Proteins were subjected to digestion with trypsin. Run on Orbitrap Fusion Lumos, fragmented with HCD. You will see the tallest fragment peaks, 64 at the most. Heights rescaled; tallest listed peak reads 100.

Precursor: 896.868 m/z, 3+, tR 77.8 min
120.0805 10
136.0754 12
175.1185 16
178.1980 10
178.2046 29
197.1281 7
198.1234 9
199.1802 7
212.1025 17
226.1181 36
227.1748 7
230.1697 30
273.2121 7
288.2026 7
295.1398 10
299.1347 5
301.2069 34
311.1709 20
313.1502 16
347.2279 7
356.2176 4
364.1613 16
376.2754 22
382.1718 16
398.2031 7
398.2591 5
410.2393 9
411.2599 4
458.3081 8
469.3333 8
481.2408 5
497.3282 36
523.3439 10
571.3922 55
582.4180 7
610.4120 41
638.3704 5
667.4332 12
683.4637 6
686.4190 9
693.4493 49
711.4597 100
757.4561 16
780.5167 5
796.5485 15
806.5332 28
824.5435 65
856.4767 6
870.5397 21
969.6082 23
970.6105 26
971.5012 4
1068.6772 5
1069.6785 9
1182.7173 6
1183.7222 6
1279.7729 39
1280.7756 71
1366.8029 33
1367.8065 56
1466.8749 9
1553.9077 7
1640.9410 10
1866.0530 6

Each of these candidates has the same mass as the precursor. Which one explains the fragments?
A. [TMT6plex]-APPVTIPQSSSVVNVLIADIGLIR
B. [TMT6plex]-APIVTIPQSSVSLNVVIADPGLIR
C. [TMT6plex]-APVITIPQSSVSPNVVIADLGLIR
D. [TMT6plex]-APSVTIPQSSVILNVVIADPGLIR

Choice C ([TMT6plex]-APVITIPQSSVSPNVVIADLGLIR). Matched ions (b and y): 9 for A, 10 for B, 18 for C and 6 for D.

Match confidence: almost certain, 99%
Peak assignments:
y1: 175.1185
y2: 288.2026
y4: 458.3081
y5: 571.3922
y6: 686.4190
y7: 757.4561
y8: 870.5397
y9: 969.6082
y10: 1068.6772
y11: 1182.7173
y12: 1279.7729
y13: 1366.8029
b1: 301.2069
b2: 398.2591
b3: 497.3282
b4: 610.4120
b5: 711.4597
b6: 824.5435
b5-18: 693.4493
b6-18: 806.5332
a1: 273.2121
a3: 469.3333
a4: 582.4180
a5: 683.4637
a6: 796.5485
int. PV: 197.1281
int. PQ-28: 198.1234
int. LI-28: 199.1802
int. PN: 212.1025
int. PQ: 226.1181
int. LI: 227.1748
int. PQS-18: 295.1398
int. SPN: 299.1347
int. PNV: 311.1709
int. PQS: 313.1502
int. VSPN: 398.2031
int. PNVV: 410.2393
int. PVIT: 411.2599
cleaved tag: 230.1697
y9 iso1: 970.6105
y11 iso1: 1183.7222
y13 iso1: 1367.8065